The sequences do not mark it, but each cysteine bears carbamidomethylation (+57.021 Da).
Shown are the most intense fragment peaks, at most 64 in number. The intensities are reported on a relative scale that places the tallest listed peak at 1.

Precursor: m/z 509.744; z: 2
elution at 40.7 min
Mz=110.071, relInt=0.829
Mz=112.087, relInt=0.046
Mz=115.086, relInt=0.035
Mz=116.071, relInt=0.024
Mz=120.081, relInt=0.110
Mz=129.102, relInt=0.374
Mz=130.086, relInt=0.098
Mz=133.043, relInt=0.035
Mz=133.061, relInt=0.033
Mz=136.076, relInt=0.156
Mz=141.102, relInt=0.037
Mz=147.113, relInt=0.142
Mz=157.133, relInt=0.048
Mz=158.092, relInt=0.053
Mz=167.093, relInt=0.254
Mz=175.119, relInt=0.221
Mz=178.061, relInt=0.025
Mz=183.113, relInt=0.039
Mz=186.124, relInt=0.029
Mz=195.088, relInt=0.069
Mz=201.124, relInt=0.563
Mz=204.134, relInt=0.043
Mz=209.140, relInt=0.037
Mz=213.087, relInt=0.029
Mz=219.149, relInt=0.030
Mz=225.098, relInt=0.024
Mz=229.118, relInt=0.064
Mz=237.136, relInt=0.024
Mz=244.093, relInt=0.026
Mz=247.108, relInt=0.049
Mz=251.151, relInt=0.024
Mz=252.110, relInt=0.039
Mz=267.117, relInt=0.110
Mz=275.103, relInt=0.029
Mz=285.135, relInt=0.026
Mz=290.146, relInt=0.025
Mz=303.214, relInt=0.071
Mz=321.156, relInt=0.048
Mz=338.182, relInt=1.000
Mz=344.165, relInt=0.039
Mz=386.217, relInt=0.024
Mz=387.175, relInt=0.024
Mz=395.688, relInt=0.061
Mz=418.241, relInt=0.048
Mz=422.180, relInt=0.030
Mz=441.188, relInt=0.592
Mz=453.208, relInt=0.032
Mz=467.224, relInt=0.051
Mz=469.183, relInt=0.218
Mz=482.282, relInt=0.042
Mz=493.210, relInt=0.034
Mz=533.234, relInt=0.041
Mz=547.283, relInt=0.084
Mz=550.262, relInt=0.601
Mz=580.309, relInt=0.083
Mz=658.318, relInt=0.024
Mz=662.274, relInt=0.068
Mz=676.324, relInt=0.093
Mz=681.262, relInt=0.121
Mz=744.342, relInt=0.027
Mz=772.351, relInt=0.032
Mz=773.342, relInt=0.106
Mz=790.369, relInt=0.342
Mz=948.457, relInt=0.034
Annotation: 112.087 imm R-NH3; 129.102 y1-H2O; 130.086 y1-NH3; 147.113 y1; 201.124 a2; 229.118 b2; 303.214 y2; 387.175 y6-NH3 2+; 395.688 y6 2+; 418.241 y3; 547.283 y4; 658.318 y5-H2O; 676.324 y5; 772.351 y6-H2O; 773.342 y6-NH3; 790.369 y6
Top candidate: DINEEDRK (0.99)
PTMs: none; Molecular formula: C40H67N13O18; Monoisotopic mass: 1017.4727 Da; Explained intensity: 28%; Bonds covered: 6 of 7; Observed mass: 1017.473 Da; Stretches of unproven order: D1-I2

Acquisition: Proteolysis was carried out with trypsin. The instrument was Orbitrap Exploris 480, and the fragmentation method was HCD.